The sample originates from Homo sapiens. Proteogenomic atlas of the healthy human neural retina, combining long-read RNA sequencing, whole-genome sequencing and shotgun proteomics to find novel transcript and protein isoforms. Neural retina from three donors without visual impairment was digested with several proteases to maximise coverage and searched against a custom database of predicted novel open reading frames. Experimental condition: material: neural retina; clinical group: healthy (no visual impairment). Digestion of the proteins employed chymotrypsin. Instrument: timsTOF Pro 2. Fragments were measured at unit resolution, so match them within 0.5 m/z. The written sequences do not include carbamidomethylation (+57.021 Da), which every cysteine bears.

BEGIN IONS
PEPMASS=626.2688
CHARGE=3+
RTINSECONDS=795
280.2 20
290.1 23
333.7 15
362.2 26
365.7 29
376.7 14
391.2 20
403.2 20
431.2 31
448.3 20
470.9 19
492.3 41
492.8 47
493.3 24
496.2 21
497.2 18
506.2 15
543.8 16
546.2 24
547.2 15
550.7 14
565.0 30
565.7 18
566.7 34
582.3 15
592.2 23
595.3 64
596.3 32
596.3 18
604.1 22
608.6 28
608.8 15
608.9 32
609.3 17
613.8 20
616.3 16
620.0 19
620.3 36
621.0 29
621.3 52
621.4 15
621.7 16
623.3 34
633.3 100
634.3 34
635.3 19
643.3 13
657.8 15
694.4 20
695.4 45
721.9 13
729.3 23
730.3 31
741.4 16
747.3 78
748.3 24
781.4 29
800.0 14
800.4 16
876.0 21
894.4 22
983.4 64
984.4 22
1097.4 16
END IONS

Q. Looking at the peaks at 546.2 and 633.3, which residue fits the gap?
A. The interval measures 87.1 and matches serine (S), residue mass 87.0.

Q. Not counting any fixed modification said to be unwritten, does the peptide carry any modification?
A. No.

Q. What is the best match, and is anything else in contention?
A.
  TEHQVVSSDFNSDTHSS - very strong, 99%

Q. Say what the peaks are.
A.
b(7)^2: 391.2
y(4): 431.2
b(9)^2: 492.3
b(4): 496.2
y(5): 546.2
y(11)^2: 592.2
b(5): 595.3
b(5) M+1: 596.3
b(11)-H2O^2: 613.8
precursor-H2O^3: 620.3
y(6): 633.3
y(6) M+1: 634.3
b(6): 694.4
y(7)-H2O: 729.3
y(7)-NH3: 730.3
y(7): 747.3
y(7) M+1: 748.3
b(7): 781.4
y(8): 894.4
b(9): 983.4
b(9) M+1: 984.4

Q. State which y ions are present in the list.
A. y4, y5, y6, y7, y8 and y11.

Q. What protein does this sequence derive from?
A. Glyceraldehyde-3-phosphate dehydrogenase (GAPDH, P04406), residues 277 to 293.